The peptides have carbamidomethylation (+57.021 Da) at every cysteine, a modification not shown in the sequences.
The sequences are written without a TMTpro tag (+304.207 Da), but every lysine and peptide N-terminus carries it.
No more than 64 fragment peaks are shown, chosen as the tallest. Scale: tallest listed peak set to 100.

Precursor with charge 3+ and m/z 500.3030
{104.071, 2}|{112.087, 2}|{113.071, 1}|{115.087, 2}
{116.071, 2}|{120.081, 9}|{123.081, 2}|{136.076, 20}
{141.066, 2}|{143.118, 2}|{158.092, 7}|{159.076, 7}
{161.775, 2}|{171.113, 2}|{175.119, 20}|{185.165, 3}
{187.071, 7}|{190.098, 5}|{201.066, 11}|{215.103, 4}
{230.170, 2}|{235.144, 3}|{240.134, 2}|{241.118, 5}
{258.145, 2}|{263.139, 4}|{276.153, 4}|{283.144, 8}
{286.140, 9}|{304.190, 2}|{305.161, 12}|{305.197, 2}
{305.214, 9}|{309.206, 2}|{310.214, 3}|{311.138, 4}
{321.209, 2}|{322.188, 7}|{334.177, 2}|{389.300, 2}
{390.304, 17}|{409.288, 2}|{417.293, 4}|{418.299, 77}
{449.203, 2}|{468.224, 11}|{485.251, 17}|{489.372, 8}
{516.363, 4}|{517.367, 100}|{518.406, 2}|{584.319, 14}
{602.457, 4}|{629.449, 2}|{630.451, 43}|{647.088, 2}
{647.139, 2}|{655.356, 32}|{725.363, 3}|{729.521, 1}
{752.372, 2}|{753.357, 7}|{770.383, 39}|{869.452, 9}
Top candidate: LVLVN[Deamidated]AVYFR
Certainty: 99%
Modifications: deamidation on N5
Chemical formula: C66[13C]7H116N14[15N]2O17
Explained intensity: 87%
Bond coverage: 9 of 9
Source protein: Serpin B6 (SERPINB6, P35237)
Taxon: Homo sapiens
Measured neutral mass: 1497.887 Da
Residues the ladder does not order: none
Peak annotations: immonium R-NH3 at 112.09; immonium F at 120.08; immonium Y at 136.08; internal-AV-CO at 143.12; y1-NH3 at 158.09; internal-N[Deamidated]A-CO at 159.08; internal-AV at 171.11; y1 at 175.12; internal-N[Deamidated]A at 187.07; internal-VN[Deamidated] at 215.10; internal-VY-CO at 235.14; internal-VY at 263.14; internal-YF-CO at 283.14; internal-VN[Deamidated]A at 286.14; y2-NH3 at 305.16; whole tag at 305.21; internal-YF at 311.14; y2 at 322.19; internal-AVY at 334.18; a1 at 390.30; b1 at 418.30; internal-N[Deamidated]AVY at 449.20; y3-NH3 at 468.22; y3 at 485.25; a2 at 489.37; b2 at 517.37; y4 at 584.32; a3 at 602.46; b3 at 630.45; y5 at 655.36; b4 at 729.52; y6-NH3 at 753.36; y6 at 770.38; y7 at 869.45

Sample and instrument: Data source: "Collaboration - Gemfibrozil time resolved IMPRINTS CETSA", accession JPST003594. Biological source: Homo sapiens. PC3 cells treated with gemfibrozil or DMSO, heat-challenged at several temperatures, soluble proteins digested, TMT16 labelled and pooled per temperature, fractionated offline, analysed on a Q Exactive. Conditions of this sample: strain: PC3; fraction: 17. Proteins were subjected to digestion with trypsin. Instrument: Q Exactive, HCD.